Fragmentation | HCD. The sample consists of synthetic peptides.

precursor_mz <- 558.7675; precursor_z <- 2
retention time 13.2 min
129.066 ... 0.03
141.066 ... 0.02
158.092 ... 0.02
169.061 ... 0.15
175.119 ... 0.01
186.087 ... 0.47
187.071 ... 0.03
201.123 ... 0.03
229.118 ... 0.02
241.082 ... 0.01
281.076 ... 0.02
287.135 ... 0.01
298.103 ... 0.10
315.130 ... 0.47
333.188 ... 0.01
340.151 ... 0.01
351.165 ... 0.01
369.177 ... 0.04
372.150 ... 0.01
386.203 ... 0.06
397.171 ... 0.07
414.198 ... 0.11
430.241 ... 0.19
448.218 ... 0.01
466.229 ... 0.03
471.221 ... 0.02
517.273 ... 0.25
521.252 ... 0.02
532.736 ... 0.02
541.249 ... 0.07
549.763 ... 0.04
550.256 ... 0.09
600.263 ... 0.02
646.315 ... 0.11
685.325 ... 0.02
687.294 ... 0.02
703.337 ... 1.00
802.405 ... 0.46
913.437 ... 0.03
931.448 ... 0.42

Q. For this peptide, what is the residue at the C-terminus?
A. Arginine [R].

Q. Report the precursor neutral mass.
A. The neutral mass is 1115.520 Da, from (m/z − 1.00728) × 2.

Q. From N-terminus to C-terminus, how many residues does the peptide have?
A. 11 residues.

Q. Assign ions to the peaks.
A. a2 = 158.092, b2-17 = 169.061, y1 = 175.119, b2 = 186.087, int(GE) = 187.071, int(EV-28) = 201.123, int(EV) = 229.118, a3 = 287.135, b3-17 = 298.103, b3 = 315.130, y3 = 333.188, a4 = 386.203, b4-17 = 397.171, b4 = 414.198, y4 = 430.241, y9^2+ = 466.229, b5 = 471.221, y5 = 517.273, y10-18^2+ = 521.252, p-18^2+ = 549.763, p-17^2+ = 550.256, b6 = 600.263, y6 = 646.315, y7-18 = 685.325, b7 = 687.294, y7 = 703.337, y8 = 802.405, y9-18 = 913.437, y9 = 931.448

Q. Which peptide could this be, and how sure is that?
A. GQEVGESPGTR
Confidence: firm
Runners-up: -

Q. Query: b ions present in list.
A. b2, b3, b4, b5, b6 and b7.

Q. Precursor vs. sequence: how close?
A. Calculated m/z 558.7676 implies an error of -0.2 ppm.

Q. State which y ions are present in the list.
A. y1, y3, y4, y5, y6, y7, y8 and y9.